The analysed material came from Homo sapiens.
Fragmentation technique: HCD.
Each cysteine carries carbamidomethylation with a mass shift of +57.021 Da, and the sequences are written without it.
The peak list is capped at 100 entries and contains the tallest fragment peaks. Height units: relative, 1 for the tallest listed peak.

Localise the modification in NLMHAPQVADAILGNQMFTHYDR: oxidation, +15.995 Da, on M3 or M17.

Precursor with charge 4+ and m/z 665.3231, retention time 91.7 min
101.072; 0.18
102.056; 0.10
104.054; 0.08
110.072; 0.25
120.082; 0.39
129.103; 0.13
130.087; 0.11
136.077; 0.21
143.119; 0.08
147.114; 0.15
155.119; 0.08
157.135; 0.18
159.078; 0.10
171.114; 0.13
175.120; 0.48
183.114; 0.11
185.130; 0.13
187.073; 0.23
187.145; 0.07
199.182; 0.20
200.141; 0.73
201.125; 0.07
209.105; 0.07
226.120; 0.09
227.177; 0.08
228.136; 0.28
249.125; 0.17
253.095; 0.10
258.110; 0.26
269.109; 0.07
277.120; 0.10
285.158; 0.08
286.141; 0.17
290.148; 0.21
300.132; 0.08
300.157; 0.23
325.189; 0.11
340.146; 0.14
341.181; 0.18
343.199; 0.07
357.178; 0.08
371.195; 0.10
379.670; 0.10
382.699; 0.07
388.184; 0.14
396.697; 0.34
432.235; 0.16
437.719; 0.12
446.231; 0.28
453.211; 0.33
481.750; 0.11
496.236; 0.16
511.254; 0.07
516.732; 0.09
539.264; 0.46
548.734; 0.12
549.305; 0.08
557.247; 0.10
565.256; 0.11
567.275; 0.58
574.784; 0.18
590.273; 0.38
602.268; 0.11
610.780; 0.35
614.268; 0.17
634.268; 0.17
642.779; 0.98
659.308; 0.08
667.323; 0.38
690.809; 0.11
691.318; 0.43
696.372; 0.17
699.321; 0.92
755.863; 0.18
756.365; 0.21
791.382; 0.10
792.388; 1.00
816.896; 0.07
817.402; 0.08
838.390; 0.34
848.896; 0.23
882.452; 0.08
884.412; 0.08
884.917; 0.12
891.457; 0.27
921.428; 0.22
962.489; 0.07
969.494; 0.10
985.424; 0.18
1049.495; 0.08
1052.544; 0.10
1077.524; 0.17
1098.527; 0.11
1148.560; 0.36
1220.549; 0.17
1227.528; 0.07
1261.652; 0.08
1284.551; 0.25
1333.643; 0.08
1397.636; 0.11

Localized to M17: NLMHAPQVADAILGNQM[Oxidation]FTHYDR. M17, not M3, is consistent with y10^2 at 642.779, y11^2 at 699.321 and b7 at 792.388.

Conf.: 0.99
Peak assignments:
y1	175.12
y2	290.15
y3	453.21
y4	590.27
y5	691.32
y6	838.39
y7	985.42
y8^2	557.25
y9	1227.53
y9^2	614.27
y10	1284.55
y10^2	642.78
y11	1397.64
y11^2	699.32
y12^2	755.86
y13^2	791.38
y14^2	848.90
y15^2	884.41
b2	228.14
b4	496.24
b5	567.28
b7	792.39
b7^2	396.70
b8	891.46
b8^2	446.23
b9	962.49
b9^2	481.75
b10	1077.52
b10^2	539.26
b11	1148.56
b11^2	574.78
b12	1261.65
y7-64	921.43
y8-17^2	548.73
y10-64	1220.55
y10-64^2	610.78
y10-17^2	634.27
y11-64	1333.64
y11-64^2	667.32
y11-17^2	690.81
y14-64^2	816.90
b7-17^2	388.18
b8-17^2	437.72
a2	200.14
internal VA-28	143.12
internal AI-28	157.14
internal AD-28	159.08
internal VA	171.11
internal AI	185.13
internal AD	187.07
internal IL-28	199.18
internal HA	209.11
internal PQ	226.12
internal IL	227.18
internal FT	249.13
internal ADA	258.11
internal MH	269.11
internal LGN	285.16
internal VAD	286.14
internal GNQ	300.13
internal DAI	300.16
internal PQV	325.19
internal MHA	340.15
internal VADA	357.18
internal ADAI	371.20
internal PQVAD	511.25
imm. Q	101.07
imm. M	104.05
imm. H	110.07
imm. F	120.08
imm. Y	136.08
y12^2 isotope	756.37
y14-64^2 isotope	817.40
y15^2 isotope	884.92